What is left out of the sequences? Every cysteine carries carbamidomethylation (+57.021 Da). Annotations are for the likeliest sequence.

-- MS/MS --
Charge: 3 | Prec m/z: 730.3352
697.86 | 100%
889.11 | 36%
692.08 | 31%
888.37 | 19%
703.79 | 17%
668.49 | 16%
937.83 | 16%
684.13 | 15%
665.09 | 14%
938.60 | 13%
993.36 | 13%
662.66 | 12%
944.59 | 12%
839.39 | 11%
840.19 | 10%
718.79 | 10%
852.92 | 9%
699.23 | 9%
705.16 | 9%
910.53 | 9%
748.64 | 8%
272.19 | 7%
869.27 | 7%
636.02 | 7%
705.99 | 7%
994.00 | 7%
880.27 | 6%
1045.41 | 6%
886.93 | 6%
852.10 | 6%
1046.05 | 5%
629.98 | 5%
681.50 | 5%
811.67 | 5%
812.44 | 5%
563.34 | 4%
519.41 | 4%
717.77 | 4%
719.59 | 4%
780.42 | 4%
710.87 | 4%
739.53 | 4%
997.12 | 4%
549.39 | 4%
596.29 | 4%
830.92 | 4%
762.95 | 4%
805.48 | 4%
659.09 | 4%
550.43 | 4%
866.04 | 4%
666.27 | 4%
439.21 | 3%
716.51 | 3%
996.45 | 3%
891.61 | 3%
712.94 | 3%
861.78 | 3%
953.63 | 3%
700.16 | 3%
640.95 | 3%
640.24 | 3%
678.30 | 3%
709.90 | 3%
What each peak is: {"272.19": "y2", "439.21": "y3", "596.29": "b6-98", "668.49": "y16^3+", "684.13": "y11^2+", "697.86": "precursor-98^3+", "699.23": "y12-98^2+", "705.16": "b12^2+", "780.42": "y6", "839.39": "y14-98^2+", "888.37": "y14^2+", "910.53": "b8 or b16-98^2+", "937.83": "y15^2+", "996.45": "y17-98^2+"}
Likeliest peptide: VSQVS[Phospho]LESLEKENVQS[Phospho]PR
Probability: 0.95
Chemical formula: C85H147N25O38P2; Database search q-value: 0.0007; Species: Mus musculus; Order taken from the database: V1-S2, S5-E7, S8-E12, N13-Q15, P17-R18

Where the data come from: Sample species: Mus musculus. Sample conditions: material: secondary neurospheres (neural stem cells). Digestion was done with trypsin. Tandem mass spectra were obtained on LTQ Orbitrap. Fragment tolerance: 0.5 m/z.